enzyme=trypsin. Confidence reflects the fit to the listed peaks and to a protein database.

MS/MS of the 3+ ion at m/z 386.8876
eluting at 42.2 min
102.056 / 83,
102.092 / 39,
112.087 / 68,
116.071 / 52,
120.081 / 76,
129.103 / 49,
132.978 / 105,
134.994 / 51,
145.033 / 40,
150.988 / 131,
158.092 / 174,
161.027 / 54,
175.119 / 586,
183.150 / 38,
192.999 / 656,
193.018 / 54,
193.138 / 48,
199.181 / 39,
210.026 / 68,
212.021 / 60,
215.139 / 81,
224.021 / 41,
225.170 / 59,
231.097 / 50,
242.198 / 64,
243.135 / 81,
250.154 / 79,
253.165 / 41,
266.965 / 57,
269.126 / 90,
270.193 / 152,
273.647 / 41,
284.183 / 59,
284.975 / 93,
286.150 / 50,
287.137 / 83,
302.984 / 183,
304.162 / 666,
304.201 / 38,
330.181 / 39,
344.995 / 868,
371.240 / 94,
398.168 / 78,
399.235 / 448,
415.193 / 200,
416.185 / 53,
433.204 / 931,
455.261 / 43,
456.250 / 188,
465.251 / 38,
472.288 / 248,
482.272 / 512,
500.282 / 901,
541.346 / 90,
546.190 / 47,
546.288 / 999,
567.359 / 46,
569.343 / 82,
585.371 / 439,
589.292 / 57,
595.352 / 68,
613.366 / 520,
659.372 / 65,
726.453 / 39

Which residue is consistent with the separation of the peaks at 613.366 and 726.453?
The residue matching the gap of 113.087 is leucine or isoleucine (L/I), residue mass 113.084.

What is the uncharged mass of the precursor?
Using (m/z − 1.00728) × 3, the mass is 1157.641 Da.

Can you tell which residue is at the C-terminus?
Arginine, i.e. R.

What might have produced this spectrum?
RLETLLEER
Confidence: very high, 99%
Alternative assignments: n/a

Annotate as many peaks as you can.
immonium E (102.056), immonium R-NH3 (112.087), y1-NH3 (158.092), y1 (175.119), TL internal (215.139), ET internal (231.097), a2 (242.198), LE internal (243.135), b2-NH3 (253.165), b2 (270.193), y4++ (273.647), y2-H2O (286.150), y2-NH3 (287.137), y2 (304.162), a3 (371.240), b3 (399.235), y3-H2O (415.193), y3 (433.204), a4 (472.288), b4-H2O (482.272), b4 (500.282), y4 (546.288), a5 (585.371), b5-H2O (595.352), b5 (613.366), y5 (659.372), b6 (726.453)

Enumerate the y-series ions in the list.
y1, y2, y3, y4 and y5.